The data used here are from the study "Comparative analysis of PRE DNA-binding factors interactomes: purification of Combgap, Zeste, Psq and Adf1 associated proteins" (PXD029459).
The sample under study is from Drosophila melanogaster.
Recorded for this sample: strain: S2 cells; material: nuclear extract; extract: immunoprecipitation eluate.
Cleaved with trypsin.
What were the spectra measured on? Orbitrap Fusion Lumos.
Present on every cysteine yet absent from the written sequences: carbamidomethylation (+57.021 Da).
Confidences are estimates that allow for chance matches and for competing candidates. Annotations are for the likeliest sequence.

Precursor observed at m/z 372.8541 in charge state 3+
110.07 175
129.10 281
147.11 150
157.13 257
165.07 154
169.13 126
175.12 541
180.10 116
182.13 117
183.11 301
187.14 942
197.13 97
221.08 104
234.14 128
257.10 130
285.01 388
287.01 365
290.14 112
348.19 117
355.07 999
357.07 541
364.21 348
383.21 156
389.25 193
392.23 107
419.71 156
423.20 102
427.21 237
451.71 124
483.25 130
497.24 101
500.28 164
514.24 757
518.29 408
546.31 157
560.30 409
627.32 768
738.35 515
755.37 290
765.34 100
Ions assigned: 175.12 y1; 290.14 y2; 427.21 y3; 514.24 y4; 627.32 y5; 755.37 y6; 451.71 y7^2; 738.35 y6-17; 419.71 y7-64^2; 197.13 b2-18; 187.14 a2; 110.07 immonium H
Peptide call: TIM(+15.99)QLSHDR
Confidence in the match: 99%
Lower-ranked matches: none in contention
Modified residues: oxidation on M3; Formula: C45H77N15O16S; Mass error: +1.0 ppm; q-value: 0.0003; Protein: DNA-directed RNA polymerases I, II, and III subunit RPABC1 (Polr2E, Q7JZF5); Residues: 16-24; Measured neutral mass: 1115.540 Da; Residues the ladder does not order: T1-I2